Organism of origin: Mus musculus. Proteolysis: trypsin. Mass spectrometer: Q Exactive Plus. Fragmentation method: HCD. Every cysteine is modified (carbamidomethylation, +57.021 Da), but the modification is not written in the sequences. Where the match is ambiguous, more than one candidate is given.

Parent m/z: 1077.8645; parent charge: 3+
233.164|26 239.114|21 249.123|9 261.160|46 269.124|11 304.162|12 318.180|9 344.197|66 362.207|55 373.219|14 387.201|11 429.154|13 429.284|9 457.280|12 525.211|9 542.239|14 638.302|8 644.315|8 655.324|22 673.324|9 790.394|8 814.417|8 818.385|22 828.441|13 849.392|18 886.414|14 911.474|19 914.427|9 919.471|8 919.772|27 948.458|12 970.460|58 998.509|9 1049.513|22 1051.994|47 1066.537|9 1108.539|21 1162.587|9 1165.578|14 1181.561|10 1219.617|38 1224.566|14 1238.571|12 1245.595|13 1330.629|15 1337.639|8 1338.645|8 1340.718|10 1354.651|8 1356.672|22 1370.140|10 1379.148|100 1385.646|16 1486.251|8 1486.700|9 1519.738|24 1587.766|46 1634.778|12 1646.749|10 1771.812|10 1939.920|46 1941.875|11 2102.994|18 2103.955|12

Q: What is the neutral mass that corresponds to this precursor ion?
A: 3230.572 Da, the result of (m/z minus 1.00728) times 3.

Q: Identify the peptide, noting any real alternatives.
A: IFTLPGNCLIYPAHDYHGLTVSTVEEER 99%

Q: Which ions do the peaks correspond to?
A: 304.162 y2; 849.392 y7; 948.458 y8; 1049.513 y9; 1162.587 y10; 1219.617 y11; 1356.672 y12; 1519.738 y13; 1634.778 y14; 1771.812 y15; 886.414 y15 2+; 1939.920 y17; 970.460 y17 2+; 2102.994 y18; 1051.994 y18 2+; 1108.539 y19 2+; 1330.629 y23 2+; 1379.148 y24 2+; 261.160 b2; 362.207 b3; 1338.645 y12-H2O; 1370.140 y24-H2O 2+; 344.197 b3-H2O; 457.280 b4-H2O; 998.509 b9-H2O; 233.164 a2; 249.123 int FT; 269.124 int PGN; 429.154 int PGNC; 542.239 int PGNCL; 655.324 int PGNCLI